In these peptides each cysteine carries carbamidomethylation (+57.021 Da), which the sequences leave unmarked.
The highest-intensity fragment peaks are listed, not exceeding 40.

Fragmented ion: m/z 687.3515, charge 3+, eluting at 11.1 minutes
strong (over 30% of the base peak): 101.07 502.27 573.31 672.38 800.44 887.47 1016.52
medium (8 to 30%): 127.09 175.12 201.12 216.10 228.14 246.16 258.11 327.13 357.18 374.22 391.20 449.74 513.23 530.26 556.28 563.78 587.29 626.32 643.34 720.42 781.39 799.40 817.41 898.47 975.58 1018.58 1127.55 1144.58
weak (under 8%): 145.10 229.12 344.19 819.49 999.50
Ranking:
#1 (carb)-TAKDALSSVQESQVAQQAR (confidence 99%)
Modifications: carbamylation on the N-terminus
Molecular formula: C83H142N28O33
Share of listed intensity explained: 87%
Protein match: Apolipoprotein C-III (APOC3, P02656)
Order taken from the database: T1-A2, D4-A5
Fragment annotation: 573.31 [y5], 672.38 [y6], 887.47 [y8], 1016.52 [y9], 502.27 [y4], 101.07 [immonium Q], 800.44 [y7], 1144.58 [y10], 201.12 [int(LS)], 175.12 [y1], 357.18 [b7-NH3^2+], 374.22 [y3], 258.11 [int(QE)], 246.16 [y2], 643.34 [b6], 530.26 [b5], 799.40 [b8-H2O], 449.74 [b9-H2O^2+], 563.78 [y10-H2O^2+], 216.10 [b2], 228.14 [int(VQ)], 556.28 [y5-NH3], 626.32 [b6-NH3], 1127.55 [y10-NH3], 587.29 [b11^2+], 513.23 [b5-NH3], 817.41 [b8], 898.47 [b9-H2O], 999.50 [y9-NH3], 344.19 [b3]

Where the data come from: Sample organism: Homo sapiens. The protease here was trypsin. Fragmentation = HCD.